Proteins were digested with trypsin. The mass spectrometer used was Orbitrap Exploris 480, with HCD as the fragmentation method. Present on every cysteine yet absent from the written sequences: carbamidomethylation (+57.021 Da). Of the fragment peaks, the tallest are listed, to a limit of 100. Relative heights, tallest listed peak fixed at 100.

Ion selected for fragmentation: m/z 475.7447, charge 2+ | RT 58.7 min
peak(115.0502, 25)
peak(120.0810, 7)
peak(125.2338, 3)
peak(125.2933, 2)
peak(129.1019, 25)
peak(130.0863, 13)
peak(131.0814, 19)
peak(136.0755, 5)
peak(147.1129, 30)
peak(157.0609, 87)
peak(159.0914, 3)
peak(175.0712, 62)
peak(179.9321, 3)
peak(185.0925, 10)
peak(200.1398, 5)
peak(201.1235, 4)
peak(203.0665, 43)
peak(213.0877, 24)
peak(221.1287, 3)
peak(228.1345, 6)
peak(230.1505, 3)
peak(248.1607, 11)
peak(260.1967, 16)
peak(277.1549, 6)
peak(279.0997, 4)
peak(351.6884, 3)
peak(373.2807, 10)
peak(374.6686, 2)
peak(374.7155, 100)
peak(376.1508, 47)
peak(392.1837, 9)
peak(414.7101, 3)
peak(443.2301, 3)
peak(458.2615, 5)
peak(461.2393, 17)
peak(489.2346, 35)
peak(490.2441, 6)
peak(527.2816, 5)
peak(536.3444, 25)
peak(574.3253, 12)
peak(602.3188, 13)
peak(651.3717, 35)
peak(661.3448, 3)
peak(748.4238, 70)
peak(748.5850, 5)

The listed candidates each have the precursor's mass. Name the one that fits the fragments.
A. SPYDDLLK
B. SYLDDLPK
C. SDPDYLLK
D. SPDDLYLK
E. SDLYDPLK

(C)
b and y ions matched to peaks: 4 for A, 1 for B, 8 for C, 5 for D and 5 for E.

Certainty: very high, 99%
Ion assignments: {"y1-H2O": 129.1019, "y1-NH3": 130.0863, "imm Y": 136.0755, "y1": 147.1129, "a2": 175.0712, "DP-CO internal": 185.0925, "b2": 203.0665, "DP internal": 213.0877, "y2": 260.1967, "YL internal": 277.1549, "DY internal": 279.0997, "y3": 373.2807, "y6++": 374.7155, "PDY internal": 376.1508, "DYL internal": 392.1837, "PDYL internal": 489.2346, "y4": 536.3444, "PDYLL internal": 602.3188, "y5": 651.3717, "y6": 748.4238}